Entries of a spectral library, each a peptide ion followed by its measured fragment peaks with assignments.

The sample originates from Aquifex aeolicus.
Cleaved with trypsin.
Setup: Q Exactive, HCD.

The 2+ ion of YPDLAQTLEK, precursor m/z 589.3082
159.092 / 40%, 168.128 / 15%, 169.134 / 18%, 175.119 / 34%, 186.090 / 16%, 197.128 / 21%, 198.088 / 21%, 201.123 / 25%, 203.804 / 16%, 208.211 / 18%
212.139 / 40%, 213.087 / 36%, 216.318 / 17%, 227.103 / 18%, 233.131 / 100% <a2>, 261.125 / 44% <b2>, 276.155 / 19% <y2>, 281.653 / 18%, 298.153 / 22%, 408.192 / 19%
444.225 / 23%, 492.607 / 20%, 507.775 / 71% <y9++>, 519.597 / 18%, 528.277 / 31%, 608.317 / 23%, 681.132 / 22%, 689.382 / 50% <y6>, 737.389 / 20%, 802.467 / 30% <y7>
863.525 / 48%, 917.486 / 66% <y8>, 949.564 / 22%, 1014.552 / 27% <y9>
Confidence: 0.99

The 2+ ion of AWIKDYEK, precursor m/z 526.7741
159.092 / 9% <W immonium>, 170.060 / 4%, 172.071 / 3%, 173.128 / 6%, 187.087 / 42%, 201.123 / 2%, 213.101 / 5%, 226.119 / 2%, 230.129 / 56% <a2>, 240.134 / 3%
242.186 / 6% <internal IK>, 243.149 / 2%, 244.129 / 3% <internal KD>, 251.103 / 2% <internal DY-CO>, 251.150 / 2%, 254.149 / 2%, 255.149 / 2%, 258.123 / 86% <b2>, 258.145 / 5% <y2-H2O>, 265.118 / 2%
272.176 / 9% <internal WI-CO>, 276.155 / 6% <y2>, 279.097 / 4% <internal DY>, 285.155 / 3%, 300.169 / 2% <internal WI>, 355.160 / 2%, 357.213 / 6% <internal IKD>, 371.206 / 5% <b3>, 398.216 / 5% <y6++>, 407.192 / 4% <internal KDY>
408.140 / 3% <internal DYE>, 435.189 / 5%, 439.219 / 23% <y3>, 468.243 / 2%, 468.745 / 4%, 482.743 / 5% <y7-NH3++>, 491.257 / 23% <y7++>, 492.280 / 2%, 518.225 / 3%, 520.275 / 3% <internal IKDY>
536.235 / 11% <y4-H2O>, 537.231 / 3%, 543.292 / 2% <internal WIKD>, 554.159 / 2%, 554.245 / 31% <y4>, 564.232 / 4%, 596.320 / 2% <b5-H2O>, 614.329 / 10% <b5>, 621.319 / 3%, 625.351 / 2%
649.319 / 9%, 664.330 / 7% <y5-H2O>, 667.326 / 5%, 682.340 / 61% <y5>, 699.407 / 8%, 737.431 / 2%, 749.401 / 2%, 770.441 / 2%, 777.405 / 12%, 795.424 / 100% <y6>
802.472 / 2%, 835.396 / 2%, 906.433 / 5% <b7>, 981.509 / 5% <y7>
Confidence: 0.99